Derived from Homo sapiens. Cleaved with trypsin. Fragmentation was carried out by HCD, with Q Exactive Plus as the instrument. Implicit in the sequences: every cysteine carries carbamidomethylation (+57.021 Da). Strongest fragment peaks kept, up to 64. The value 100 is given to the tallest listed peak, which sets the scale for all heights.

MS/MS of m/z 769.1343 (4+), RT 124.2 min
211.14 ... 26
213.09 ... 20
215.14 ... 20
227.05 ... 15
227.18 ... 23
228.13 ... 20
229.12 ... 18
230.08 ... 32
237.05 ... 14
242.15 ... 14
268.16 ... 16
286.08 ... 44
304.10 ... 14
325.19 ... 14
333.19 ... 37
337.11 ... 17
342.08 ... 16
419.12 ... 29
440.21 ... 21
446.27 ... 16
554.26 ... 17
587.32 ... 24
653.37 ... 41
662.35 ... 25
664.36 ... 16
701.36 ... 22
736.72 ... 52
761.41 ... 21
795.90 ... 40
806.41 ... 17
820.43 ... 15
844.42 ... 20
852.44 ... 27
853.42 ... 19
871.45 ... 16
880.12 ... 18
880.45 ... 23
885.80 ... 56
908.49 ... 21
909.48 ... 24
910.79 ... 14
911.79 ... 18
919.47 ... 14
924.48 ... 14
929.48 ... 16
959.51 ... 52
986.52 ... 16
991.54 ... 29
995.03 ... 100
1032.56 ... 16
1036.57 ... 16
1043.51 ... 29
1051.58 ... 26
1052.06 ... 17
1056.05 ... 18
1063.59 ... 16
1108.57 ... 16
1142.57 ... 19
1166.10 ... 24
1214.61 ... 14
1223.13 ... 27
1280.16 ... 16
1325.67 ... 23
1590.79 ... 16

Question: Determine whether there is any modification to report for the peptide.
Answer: Yes, specifically acetylation on the N-terminus and oxidation on M2.

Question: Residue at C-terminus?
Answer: Lysine, K.

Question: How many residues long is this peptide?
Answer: 26 residues in total.

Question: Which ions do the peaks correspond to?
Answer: 333.19 y2+, 446.27 y3+, 662.35 y5+, 761.41 y6+, 908.49 y7+, 1036.57 y8+, 1325.67 y11+, 1590.79 y13+, 795.90 y13++, 852.44 y14++, 959.51 y16++, 995.03 y17++, 1051.58 y18++, 1108.57 y19++, 1166.10 y20++, 1223.13 y21++, 885.80 y23+++, 304.10 b2+, 419.12 b3+, 986.52 y17-NH3++, 1214.61 y21-NH3++, 286.08 b2-H2O+, 211.14 int PL, 213.09 int DP, 215.14 int TL, 227.18 int LL, 228.13 int LN, 230.08 int ND, 325.19 int PLN, 440.21 int DPLN, 554.26 int PLNDN

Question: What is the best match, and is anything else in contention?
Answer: [Acetyl]-NM[Oxidation]DPLNDNIATLLHQSSDKFVSELWK (prob. 85%)

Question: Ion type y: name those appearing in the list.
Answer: y2, y3, y5, y6, y7, y8, y11, y13, y14, y16, y17, y18, y19, y20, y21 and y23.

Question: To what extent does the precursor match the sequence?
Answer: A theoretical m/z of 769.1288 puts the error at +7.1 ppm.